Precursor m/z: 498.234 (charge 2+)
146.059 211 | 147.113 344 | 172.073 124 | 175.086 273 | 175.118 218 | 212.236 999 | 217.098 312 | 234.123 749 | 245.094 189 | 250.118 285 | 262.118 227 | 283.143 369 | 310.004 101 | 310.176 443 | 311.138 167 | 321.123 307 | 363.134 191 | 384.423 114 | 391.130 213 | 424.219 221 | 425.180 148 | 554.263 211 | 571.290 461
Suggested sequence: NFYFNYK
ID confidence: 99%
PTMs: none
Calculated monoisotopic mass: 994.4549 Da
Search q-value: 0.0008
Precursor neutral mass: 994.453 Da
Peak labels:
146.059 211 <?> | 147.113 344 <y1> | 172.073 124 <?> | 175.086 273 <?> | 175.118 218 <?> | 212.236 999 <?> | 217.098 312 <?> | 234.123 749 <a2> | 245.094 189 <b2-NH3> | 250.118 285 <?> | 262.118 227 <b2> | 283.143 369 <FY-CO internal> | 310.004 101 <?> | 310.176 443 <y2> | 311.138 167 <FY internal> | 321.123 307 <?> | 363.134 191 <?> | 384.423 114 <?> | 391.130 213 <?> | 424.219 221 <y3> | 425.180 148 <b3> | 554.263 211 <y4-NH3> | 571.290 461 <y4>

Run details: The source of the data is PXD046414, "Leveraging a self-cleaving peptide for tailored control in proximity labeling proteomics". Sample species: Homo sapiens. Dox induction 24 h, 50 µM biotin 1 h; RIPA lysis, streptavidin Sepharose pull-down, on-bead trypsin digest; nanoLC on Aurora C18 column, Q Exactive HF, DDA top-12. Conditions of this sample: material: cells; extract: streptavidin pull-down of biotinylated proteins. The proteins underwent trypsin digestion. Tandem mass spectra were obtained on Q Exactive HF. Fragments with a clear isotope pattern were recalculated as singly charged ions.